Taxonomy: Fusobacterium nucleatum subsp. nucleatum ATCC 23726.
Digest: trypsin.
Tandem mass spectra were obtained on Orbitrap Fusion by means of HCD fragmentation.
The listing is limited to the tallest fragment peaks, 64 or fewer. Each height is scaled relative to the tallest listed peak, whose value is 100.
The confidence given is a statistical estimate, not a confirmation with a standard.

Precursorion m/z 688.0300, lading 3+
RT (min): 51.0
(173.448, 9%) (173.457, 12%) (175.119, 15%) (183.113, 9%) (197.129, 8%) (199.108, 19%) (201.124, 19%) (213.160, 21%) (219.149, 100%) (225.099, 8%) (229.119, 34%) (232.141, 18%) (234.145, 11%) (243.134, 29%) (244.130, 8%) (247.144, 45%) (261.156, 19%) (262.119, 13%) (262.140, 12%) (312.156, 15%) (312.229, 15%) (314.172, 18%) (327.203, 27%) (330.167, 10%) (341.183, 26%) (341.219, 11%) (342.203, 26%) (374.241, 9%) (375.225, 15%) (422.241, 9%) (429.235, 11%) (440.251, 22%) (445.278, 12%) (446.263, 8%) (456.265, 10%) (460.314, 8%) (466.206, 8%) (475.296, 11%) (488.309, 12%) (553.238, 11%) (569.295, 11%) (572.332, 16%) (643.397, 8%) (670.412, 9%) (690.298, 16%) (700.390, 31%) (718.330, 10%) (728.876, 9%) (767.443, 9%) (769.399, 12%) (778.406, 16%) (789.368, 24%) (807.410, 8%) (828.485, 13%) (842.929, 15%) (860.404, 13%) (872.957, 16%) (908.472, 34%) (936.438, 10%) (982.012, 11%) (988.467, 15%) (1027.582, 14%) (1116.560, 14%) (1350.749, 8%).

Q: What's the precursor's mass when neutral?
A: It is 2061.068 Da, since (m/z − 1.00728) × 3 gives that value.

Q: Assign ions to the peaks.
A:
219.149 → a2
243.134 → y2-H2O
247.144 → b2
341.183 → int(KPN(deam))
342.203 → y3-H2O
440.251 → int(PN(deam)KV)
488.309 → y4
569.295 → int(PN(deam)KVE)
700.390 → y6
828.485 → y7
842.929 → b16-H2O++
872.957 → y16++
908.472 → y17++
936.438 → b9
982.012 → y18++
1027.582 → y9
1350.749 → y12

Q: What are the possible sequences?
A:
- VFAGAEHSHVAQKPN(deam)KVEL 0.98

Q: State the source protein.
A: Large ribosomal subunit protein uL13 (rplM, D5R9X0), residues 126 to 144.